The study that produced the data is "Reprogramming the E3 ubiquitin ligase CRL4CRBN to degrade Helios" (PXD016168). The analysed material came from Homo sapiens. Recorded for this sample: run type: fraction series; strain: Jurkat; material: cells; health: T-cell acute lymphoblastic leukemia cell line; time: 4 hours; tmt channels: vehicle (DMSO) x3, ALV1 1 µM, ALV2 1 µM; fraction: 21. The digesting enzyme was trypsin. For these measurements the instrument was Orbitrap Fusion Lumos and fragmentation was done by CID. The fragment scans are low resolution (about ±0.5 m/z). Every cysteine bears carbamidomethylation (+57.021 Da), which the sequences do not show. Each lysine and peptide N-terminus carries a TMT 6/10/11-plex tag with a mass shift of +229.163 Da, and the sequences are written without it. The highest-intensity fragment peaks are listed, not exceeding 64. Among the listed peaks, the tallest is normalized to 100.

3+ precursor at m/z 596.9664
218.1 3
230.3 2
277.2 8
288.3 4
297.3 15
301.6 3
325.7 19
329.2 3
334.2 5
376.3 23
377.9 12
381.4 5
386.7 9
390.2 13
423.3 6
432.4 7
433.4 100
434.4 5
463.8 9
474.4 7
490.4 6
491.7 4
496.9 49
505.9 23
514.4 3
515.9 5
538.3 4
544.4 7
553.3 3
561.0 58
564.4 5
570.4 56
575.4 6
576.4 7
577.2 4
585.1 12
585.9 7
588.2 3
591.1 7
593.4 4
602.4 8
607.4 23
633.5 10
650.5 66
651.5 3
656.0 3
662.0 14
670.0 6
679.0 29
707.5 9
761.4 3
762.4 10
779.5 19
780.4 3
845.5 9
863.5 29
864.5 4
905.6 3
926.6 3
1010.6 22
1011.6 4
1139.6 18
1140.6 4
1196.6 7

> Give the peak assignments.
376.3: y1
433.4: y2
593.4: y3
297.3: y3^2
650.5: y4
325.7: y4^2
779.5: y5
390.2: y5^2
926.6: y6
463.8: y6^2
514.4: y7^2
474.4: b2
602.4: b3
762.4: b4
863.5: b5
432.4: b5^2
1010.6: b6
1139.6: b7
570.4: b7^2
1196.6: b8
679.0: b9^2
707.5: b10^2
575.4: y3-H2O
576.4: y3-NH3
633.5: y4-NH3
845.5: b5-H2O
423.3: b5-H2O^2
496.9: b6-H2O^2
670.0: b9-H2O^2
434.4: y2 13C
651.5: y4 13C
780.4: y5 13C
864.5: b5 13C
1011.6: b6 13C
1140.6: b7 13C

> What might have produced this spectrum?
PFQCTFEGCGK, probability 0.99

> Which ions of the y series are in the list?
y1, y2, y3, y4, y5, y6 and y7.

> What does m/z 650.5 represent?
The peak at m/z 650.5 is assigned to y4, which represents the last 4 residues (GCGK), charge 1+.

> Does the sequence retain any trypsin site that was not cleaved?
Zero missed sites.

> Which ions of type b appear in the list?
b2, b3, b4, b5, b6, b7, b8, b9 and b10.